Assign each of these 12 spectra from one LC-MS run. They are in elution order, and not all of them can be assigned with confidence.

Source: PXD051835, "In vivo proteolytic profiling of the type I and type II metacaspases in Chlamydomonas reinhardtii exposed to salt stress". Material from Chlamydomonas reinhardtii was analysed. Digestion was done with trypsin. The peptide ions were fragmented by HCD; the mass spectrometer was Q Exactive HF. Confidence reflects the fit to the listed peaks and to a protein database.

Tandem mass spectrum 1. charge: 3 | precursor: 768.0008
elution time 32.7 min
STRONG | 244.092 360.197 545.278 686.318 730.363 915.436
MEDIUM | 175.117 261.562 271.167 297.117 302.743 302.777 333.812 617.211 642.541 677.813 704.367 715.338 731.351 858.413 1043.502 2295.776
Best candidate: DQDEEVASGPGSSQGQGQGQGGAR, probability 90%
Fragment ions:
175.117	y1
360.197	y4
545.278	y6
730.363	y8
858.413	y9
915.436	y10
1043.502	y11
686.318	y15^2
244.092	b2
617.211	b5
677.813	y15-NH3^2

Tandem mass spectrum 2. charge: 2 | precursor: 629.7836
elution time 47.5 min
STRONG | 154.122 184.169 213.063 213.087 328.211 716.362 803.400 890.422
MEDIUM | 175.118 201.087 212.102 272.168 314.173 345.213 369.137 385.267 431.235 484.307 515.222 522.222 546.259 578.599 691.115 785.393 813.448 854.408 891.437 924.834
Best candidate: [-17.0265]-QGAESSGLDAGGAR, probability 90%
Fragment ions:
175.118	y1
431.235	y5
546.259	y6
716.362	y8
803.400	y9
890.422	y10
369.137	b4
785.393	y9-H2O
212.102	a3

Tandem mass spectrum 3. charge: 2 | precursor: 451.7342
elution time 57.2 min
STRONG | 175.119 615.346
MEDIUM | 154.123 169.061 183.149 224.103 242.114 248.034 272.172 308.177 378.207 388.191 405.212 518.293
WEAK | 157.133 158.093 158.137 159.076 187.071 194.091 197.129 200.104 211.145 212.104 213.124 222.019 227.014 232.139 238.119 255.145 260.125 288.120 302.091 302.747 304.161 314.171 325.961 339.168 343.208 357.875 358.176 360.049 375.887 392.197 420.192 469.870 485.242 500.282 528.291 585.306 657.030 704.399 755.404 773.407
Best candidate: [+42.0106]-SGTPLTER, probability 99%
Fragment ions:
175.119	y1
304.161	y2
405.212	y3
518.293	y4
615.346	y5
308.177	y5^2
773.407	y7
187.071	b2
288.120	b3
158.093	y1-NH3
500.282	y4-H2O
755.404	y7-H2O
378.207	y7-H2O^2
169.061	b2-H2O
159.076	a2
260.125	a3
183.149	int(PL-CO)
211.145	int(PL)

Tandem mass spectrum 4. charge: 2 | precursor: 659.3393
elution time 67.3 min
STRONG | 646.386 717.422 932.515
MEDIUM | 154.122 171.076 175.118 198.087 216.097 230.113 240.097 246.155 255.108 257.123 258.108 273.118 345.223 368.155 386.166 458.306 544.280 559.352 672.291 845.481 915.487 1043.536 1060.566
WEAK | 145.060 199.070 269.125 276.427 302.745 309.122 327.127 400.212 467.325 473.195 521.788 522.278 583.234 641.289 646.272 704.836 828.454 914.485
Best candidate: [+42.0106]-AGSQSQASTLVAR, probability 99%
Fragment ions:
175.118	y1
246.155	y2
345.223	y3
458.306	y4
559.352	y5
646.386	y6
717.422	y7
845.481	y8
932.515	y9
1060.566	y10
171.076	b2
258.108	b3
386.166	b4
473.195	b5
672.291	b7
828.454	y8-NH3
915.487	y9-NH3
1043.536	y10-NH3
521.788	y10-H2O^2
522.278	y10-NH3^2
240.097	b3-H2O
368.155	b4-H2O
230.113	a3
145.060	int(GS)
198.087	int(SQ-H2O)
216.097	int(SQ)
255.108	int(GSQ-H2O)
273.118	int(GSQ)

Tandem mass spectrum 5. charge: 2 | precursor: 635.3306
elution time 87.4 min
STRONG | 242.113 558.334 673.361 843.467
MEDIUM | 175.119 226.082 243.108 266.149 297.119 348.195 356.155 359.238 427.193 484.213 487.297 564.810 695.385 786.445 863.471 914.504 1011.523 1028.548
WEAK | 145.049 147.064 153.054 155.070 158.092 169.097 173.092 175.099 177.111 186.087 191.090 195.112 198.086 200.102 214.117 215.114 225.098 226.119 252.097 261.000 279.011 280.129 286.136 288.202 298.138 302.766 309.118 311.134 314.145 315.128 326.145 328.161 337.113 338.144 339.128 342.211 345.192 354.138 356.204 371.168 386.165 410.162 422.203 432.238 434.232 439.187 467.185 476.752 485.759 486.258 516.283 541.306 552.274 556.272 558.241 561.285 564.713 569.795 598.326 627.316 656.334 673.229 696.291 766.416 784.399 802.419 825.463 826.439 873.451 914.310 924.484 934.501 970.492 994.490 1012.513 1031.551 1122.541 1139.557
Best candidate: [+42.0106]-AQNAGIDAQALR, probability 99%
Fragment ions:
175.119	y1
288.202	y2
359.238	y3
487.297	y4
558.334	y5
673.361	y6
786.445	y7
843.467	y8
914.504	y9
1028.548	y10
242.113	b2
356.155	b3
427.193	b4
484.213	b5
158.092	y1-NH3
342.211	y3-NH3
541.306	y5-NH3
656.334	y6-NH3
825.463	y8-H2O
826.439	y8-NH3
1011.523	y10-NH3
569.795	y11-H2O^2
338.144	b3-H2O
339.128	b3-NH3
410.162	b4-NH3
467.185	b5-NH3
214.117	a2
328.161	a3
186.087	int(NA)
200.102	int(AQ)
215.114	int(QN-CO)
243.108	int(QN)
314.145	int(QNA)
315.128	int(DAQ)
371.168	int(QNAG)
386.165	int(DAQA)

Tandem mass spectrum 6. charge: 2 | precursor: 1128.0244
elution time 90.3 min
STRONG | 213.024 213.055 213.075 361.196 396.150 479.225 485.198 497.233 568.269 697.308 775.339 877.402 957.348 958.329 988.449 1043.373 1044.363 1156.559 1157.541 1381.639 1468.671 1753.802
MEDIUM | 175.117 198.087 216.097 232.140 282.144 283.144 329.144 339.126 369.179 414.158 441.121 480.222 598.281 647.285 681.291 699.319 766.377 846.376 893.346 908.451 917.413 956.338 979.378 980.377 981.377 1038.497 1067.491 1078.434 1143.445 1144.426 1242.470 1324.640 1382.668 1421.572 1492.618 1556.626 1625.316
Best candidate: QTGSGAPSTSGPAPAAAAGAGGGDWR, probability 90%
Fragment ions:
175.117	y1
361.196	y2
647.285	y6
775.339	y8
846.376	y9
917.413	y10
988.449	y11
1156.559	y13
1324.640	y15
1381.639	y16
1468.671	y17
1753.802	y20
877.402	y20^2
414.158	b5-NH3
485.198	b6-NH3
198.087	int(SGA-H2O)
216.097	int(SGA)

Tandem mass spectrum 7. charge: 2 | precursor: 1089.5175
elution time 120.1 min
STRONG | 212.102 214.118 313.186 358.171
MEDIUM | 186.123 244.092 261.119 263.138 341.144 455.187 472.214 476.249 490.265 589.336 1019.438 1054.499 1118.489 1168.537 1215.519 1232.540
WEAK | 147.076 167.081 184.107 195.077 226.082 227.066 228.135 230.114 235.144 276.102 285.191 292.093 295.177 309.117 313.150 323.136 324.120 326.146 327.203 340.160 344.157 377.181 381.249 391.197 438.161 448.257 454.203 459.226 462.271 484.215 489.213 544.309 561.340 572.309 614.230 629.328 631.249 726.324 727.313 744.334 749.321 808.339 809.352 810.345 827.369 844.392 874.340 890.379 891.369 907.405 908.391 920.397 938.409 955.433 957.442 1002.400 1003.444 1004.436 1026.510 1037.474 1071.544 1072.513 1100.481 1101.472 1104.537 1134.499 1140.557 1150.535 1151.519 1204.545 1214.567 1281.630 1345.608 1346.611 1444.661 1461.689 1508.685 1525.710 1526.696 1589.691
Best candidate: NVVYLPNTGNM[+15.9949]LM[+15.9949]QVNPNQ, probability 90%
Fragment ions:
147.076	y1
261.119	y2
358.171	y3
472.214	y4
1589.691	y14
214.118	b2
313.186	b3
476.249	b4
589.336	b5
244.092	y2-NH3
340.160	y3-H2O
341.144	y3-NH3
454.203	y4-H2O
455.187	y4-NH3
1525.710	y14-CH4SO
295.177	b3-H2O
459.226	b4-NH3
572.309	b5-NH3
1461.689	b13-H2O
186.123	a2
285.191	a3
448.257	a4
561.340	a5
184.107	int(PN-CO)
212.102	int(PN)
228.135	int(QV)
235.144	int(VY-CO)
263.138	int(VY)
276.102	int(M[+15.9949]Q)
313.150	int(PNT)
326.146	int(NPN)
484.215	int(PNTGN)
489.213	int(M[+15.9949]QVN)
631.249	int(PNTGNM[+15.9949])

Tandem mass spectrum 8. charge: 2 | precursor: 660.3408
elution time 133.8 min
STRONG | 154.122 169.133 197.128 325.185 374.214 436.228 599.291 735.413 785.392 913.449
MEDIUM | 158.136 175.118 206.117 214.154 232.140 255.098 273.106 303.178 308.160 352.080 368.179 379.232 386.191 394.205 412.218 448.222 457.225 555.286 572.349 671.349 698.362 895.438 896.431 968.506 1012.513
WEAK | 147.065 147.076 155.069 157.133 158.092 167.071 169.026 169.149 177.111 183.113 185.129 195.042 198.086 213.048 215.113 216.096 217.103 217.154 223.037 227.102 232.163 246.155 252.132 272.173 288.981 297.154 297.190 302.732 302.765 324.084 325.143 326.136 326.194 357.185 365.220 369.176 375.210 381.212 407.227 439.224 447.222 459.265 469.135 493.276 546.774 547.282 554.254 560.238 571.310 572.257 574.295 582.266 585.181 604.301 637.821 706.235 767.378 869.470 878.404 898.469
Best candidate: [-17.0265]-QVPVQSVYGFGR, probability 99%
Fragment ions:
175.118	y1
232.140	y2
436.228	y4
599.291	y5
698.362	y6
785.392	y7
913.449	y8
457.225	y8^2
1012.513	y9
555.286	y10^2
308.160	b3
407.227	b4
158.092	y1-NH3
215.113	y2-NH3
582.266	y5-NH3
767.378	y7-H2O
895.438	y8-H2O
896.431	y8-NH3
448.222	y8-H2O^2
546.774	y10-NH3^2
604.301	b6-H2O
183.113	a2
379.232	a4
169.133	int(VP-CO)
197.128	int(VP)
198.086	int(QS-H2O)
216.096	int(QS)
325.185	int(PVQ)
412.218	int(PVQS)

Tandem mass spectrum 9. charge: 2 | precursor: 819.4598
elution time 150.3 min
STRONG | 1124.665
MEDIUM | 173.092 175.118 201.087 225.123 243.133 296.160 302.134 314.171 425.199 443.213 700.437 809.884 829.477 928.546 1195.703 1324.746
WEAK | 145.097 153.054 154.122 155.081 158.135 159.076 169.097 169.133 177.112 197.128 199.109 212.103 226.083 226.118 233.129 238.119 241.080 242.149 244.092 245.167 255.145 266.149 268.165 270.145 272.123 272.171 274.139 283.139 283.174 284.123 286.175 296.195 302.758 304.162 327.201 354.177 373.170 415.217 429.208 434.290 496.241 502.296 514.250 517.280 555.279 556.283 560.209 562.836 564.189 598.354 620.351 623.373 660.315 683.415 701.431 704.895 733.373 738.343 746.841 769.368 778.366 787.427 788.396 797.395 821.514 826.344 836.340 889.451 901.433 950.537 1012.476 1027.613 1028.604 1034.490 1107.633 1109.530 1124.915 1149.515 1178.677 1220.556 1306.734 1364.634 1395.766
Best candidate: ELAEAREGARLLGPR, probability 90%
Fragment ions:
175.118	y1
272.171	y2
1124.665	y10
562.836	y10^2
1195.703	y11
598.354	y11^2
1324.746	y12
243.133	b2
314.171	b3
443.213	b4
514.250	b5
255.145	y2-NH3
1107.633	y10-NH3
1178.677	y11-NH3
1306.734	y12-H2O
225.123	b2-H2O
296.160	b3-H2O
425.199	b4-H2O
496.241	b5-H2O
286.175	a3
415.217	a4
155.081	int(GP)
173.092	int(AE-CO)
201.087	int(AE)
268.165	int(LGP)
272.123	int(AEA)

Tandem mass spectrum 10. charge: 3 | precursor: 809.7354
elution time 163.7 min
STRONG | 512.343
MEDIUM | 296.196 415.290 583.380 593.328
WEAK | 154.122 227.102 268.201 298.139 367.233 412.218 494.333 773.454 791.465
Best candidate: QVQGQLGEDLGVEAALEEEGVTR, probability 60%
Fragment ions: no ion series assigned

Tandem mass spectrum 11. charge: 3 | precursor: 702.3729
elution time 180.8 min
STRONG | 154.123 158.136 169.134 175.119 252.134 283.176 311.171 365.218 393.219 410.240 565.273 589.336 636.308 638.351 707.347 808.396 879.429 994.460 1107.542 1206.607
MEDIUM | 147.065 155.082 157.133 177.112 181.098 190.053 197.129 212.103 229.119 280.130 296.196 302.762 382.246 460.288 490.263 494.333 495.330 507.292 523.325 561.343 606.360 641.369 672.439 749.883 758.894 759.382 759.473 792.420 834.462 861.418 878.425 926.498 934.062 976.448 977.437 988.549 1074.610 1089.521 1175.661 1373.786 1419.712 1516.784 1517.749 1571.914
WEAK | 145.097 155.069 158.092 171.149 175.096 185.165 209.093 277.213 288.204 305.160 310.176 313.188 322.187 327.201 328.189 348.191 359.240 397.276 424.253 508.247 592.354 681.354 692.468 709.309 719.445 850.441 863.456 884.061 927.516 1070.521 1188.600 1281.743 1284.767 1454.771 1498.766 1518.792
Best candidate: [-17.0265]-QPALPVPGGVVLDATAAGDAFR, probability 99%
Fragment ions:
175.119	y1
322.187	y2
508.247	y4
565.273	y5
636.308	y6
707.347	y7
808.396	y8
879.429	y9
994.460	y10
1107.542	y11
1206.607	y12
1419.712	y15
1516.784	y16
758.894	y16^2
209.093	b2
280.130	b3
393.219	b4
490.263	b5
589.336	b6
158.092	y1-NH3
305.160	y2-NH3
861.418	y9-H2O
976.448	y10-H2O
977.437	y10-NH3
1089.521	y11-H2O
1188.600	y12-H2O
1498.766	y16-H2O
749.883	y16-H2O^2
181.098	a2
252.134	a3
365.218	a4
561.343	a6
155.082	int(PG)
169.134	int(PV-CO)
197.129	int(PV)
212.103	int(PGG)
229.119	int(LD)
311.171	int(VPGG)
313.188	int(GGVV)
328.189	int(VLD)
410.240	int(PGGVV)
507.292	int(PVPGGV)
523.325	int(PGGVVL)

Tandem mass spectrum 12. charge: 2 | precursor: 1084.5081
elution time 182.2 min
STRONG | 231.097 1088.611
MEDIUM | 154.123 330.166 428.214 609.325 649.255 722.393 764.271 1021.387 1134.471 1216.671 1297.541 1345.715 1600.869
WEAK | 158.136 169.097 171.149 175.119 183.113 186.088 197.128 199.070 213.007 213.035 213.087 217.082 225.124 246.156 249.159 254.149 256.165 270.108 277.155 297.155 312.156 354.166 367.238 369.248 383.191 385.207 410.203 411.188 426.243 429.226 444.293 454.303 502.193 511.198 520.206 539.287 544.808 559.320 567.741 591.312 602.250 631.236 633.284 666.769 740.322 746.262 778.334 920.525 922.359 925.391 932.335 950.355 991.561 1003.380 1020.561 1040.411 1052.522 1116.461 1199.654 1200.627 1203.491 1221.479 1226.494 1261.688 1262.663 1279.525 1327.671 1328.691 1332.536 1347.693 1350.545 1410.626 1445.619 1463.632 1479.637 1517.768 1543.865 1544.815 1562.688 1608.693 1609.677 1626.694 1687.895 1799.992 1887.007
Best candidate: YLPDGSYEDWAISELVVPD, probability 99%
Fragment ions:
231.097	y2
330.166	y3
277.155	b2
633.284	b6
925.391	b8
1040.411	b9
1226.494	b10
1297.541	b11
1410.626	b12
1626.694	b14
213.087	y2-H2O
312.156	y3-H2O
778.334	b7-H2O
1279.525	b11-H2O
1479.637	b13-H2O
1608.693	b14-H2O
249.159	a2
270.108	int(PDG)
383.191	int(LPDG)
502.193	int(EDWA)
520.206	int(PDGSY)